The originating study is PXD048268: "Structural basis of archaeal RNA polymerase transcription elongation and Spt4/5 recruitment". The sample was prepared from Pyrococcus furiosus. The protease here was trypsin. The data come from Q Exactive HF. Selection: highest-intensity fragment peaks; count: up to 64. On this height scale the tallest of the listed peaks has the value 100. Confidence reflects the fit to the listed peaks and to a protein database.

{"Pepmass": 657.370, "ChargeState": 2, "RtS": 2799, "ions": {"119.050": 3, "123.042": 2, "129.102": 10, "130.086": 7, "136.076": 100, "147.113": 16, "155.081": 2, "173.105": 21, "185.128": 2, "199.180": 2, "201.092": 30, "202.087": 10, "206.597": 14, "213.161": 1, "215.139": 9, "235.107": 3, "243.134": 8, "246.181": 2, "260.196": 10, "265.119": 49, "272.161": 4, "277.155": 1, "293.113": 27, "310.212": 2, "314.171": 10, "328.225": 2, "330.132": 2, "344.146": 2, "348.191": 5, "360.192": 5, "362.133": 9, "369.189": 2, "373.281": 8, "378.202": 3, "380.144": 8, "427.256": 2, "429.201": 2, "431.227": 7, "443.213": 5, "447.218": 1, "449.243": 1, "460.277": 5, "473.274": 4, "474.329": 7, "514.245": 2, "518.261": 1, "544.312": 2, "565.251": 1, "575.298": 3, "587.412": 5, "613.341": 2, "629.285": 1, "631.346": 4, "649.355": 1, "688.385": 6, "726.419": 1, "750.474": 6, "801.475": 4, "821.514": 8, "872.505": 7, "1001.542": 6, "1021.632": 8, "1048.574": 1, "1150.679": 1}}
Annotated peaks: y1 (147.113); y2 (260.196); y3 (373.281); y4 (474.329); y5 (587.412); y6 (750.474); y7 (821.514); y9 (1021.632); y10 (1150.679); b2 (293.113); b3 (380.144); y1-18 (129.102); y1-17 (130.086); b3-18 (362.133); a2 (265.119); int. LA (185.128); int. LT (215.139); int. AY (235.107); int. SLA (272.161); int. YL (277.155); int. LTL-18 (310.212); int. LTL (328.225); int. LAY (348.191); int. YLT-18 (360.192); int. YLT (378.202); int. AYLT (449.243); imm(Y) (136.076)
Sequences that fit:
1. YESLAYLTLLK [firm]
Mods: none
Chemical formula: C63H100N12O18
Theoretical neutral mass: 1312.7279 Da
Explained intensity: 63%
Source protein: HTH-type sugar sensing transcriptional regulator TrmBL1 (trmBL1, Q8U4G4)
Location: 18-28
Organism: Pyrococcus furiosus
Precursor neutral mass: 1312.725 Da